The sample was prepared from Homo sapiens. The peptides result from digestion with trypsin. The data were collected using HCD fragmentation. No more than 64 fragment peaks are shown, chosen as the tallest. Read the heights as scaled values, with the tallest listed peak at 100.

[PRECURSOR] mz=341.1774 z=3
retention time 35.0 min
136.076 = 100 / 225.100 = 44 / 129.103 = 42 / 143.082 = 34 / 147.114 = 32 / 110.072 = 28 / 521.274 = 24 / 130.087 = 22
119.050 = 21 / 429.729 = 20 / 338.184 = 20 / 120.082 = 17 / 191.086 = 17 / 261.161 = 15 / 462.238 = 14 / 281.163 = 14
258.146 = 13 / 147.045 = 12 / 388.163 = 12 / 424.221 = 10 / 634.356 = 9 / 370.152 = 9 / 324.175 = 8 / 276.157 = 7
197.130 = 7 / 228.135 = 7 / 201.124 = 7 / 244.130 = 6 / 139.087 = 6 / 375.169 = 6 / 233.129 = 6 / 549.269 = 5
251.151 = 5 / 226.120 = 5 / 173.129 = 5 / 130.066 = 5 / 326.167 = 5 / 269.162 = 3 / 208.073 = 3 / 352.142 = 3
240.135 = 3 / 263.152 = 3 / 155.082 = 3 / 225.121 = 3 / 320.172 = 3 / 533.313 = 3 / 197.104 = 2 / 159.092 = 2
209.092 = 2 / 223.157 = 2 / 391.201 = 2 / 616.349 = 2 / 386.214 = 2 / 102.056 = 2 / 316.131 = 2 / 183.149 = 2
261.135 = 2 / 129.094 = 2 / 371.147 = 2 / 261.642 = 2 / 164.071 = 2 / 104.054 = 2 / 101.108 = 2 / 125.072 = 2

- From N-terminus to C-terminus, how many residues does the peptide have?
  8 residues in total.

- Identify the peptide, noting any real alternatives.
  YSHLPYNK, 99%

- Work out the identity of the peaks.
  147.11 -> y1+; 424.22 -> y3+; 521.27 -> y4+; 634.36 -> y5+; 386.21 -> y6++; 429.73 -> y7++; 388.16 -> b3+; 129.10 -> y1-H2O+; 130.09 -> y1-NH3+; 244.13 -> y2-NH3+; 370.15 -> b3-H2O+; 197.10 -> internal-SH-CO; 223.16 -> internal-HL-CO; 225.10 -> internal-SH; 251.15 -> internal-HL; 320.17 -> internal-SHL-H2O; 338.18 -> internal-SHL; 375.17 -> internal-PYN; 101.11 -> immonium K; 110.07 -> immonium H; 136.08 -> immonium Y

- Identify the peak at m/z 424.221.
  Assignment for m/z 424.221: y3+, i.e. the last 3 residues (YNK), charge 1+.

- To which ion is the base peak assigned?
  m/z 136.076 is immonium Y: the immonium ion of tyrosine.

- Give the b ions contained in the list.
  b3.